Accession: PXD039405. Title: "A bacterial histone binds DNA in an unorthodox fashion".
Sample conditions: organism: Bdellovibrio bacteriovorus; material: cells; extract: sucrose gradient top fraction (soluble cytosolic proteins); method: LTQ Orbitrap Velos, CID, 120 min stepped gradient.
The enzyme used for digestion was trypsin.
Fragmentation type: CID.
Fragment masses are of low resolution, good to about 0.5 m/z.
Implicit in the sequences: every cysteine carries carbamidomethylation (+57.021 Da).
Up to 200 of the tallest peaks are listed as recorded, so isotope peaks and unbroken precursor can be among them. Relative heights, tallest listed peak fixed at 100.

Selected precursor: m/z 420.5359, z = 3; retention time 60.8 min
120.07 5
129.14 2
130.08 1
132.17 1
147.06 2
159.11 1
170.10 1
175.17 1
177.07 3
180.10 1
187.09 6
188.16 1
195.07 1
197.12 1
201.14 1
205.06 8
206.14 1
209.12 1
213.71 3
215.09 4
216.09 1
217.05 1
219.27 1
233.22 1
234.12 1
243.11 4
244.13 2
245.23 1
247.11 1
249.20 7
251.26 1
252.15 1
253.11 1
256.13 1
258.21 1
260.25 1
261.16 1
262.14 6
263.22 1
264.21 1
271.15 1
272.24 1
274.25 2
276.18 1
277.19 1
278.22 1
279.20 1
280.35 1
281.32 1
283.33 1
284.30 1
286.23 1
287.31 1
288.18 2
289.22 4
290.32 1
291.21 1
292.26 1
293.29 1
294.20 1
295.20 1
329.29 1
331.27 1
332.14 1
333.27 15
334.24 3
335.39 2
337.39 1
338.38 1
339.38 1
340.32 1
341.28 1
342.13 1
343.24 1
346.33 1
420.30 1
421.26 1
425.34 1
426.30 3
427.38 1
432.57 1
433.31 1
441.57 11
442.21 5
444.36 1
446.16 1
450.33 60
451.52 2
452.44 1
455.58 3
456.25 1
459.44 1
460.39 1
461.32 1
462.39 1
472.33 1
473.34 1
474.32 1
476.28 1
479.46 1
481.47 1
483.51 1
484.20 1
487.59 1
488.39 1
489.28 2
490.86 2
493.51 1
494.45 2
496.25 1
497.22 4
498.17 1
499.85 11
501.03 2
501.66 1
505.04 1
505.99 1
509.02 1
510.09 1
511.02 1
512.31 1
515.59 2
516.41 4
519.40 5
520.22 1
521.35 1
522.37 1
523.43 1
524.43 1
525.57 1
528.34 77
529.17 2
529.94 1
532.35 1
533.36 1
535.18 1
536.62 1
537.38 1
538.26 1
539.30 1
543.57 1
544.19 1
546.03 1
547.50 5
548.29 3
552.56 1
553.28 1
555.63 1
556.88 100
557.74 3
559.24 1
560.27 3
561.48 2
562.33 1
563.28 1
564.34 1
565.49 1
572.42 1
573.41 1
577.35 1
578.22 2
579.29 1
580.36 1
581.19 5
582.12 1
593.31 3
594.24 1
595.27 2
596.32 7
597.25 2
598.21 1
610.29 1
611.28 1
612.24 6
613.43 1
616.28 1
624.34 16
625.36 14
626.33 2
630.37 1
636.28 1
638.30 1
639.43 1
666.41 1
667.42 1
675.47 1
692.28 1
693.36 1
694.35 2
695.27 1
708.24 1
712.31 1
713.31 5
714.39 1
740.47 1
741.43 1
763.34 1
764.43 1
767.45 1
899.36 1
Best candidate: FGGVWTDAHNR
Match confidence: 99%
Modifications: none
Formula: C56H78N18O16
Calculated mass: 1258.5843 Da
Backbone bonds with an ion: 9 of 10
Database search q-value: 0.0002
Taxon: Bdellovibrio bacteriovorus
Observed mass: 1258.586 Da
Interpreted peaks: 556.88 [y10^2+], 528.34 [y9^2+], 450.33 [y7^2+], 333.27 [a4], 499.85 [y8^2+], 441.57 [y7-H2O^2+ or y7-NH3^2+], 205.06 [b2], 249.20 [y4^2+], 612.24 [y5], 187.09 [b2-H2O], 262.14 [b3], 713.31 [y6], 497.22 [y4], 289.22 [y2], 213.71 [y3^2+], 177.07 [a2], 426.30 [y3], 595.27 [y5-NH3], 498.17 [y4 isotope], 613.43 [y5 isotope], 714.39 [y6 isotope], 427.38 [y3 isotope]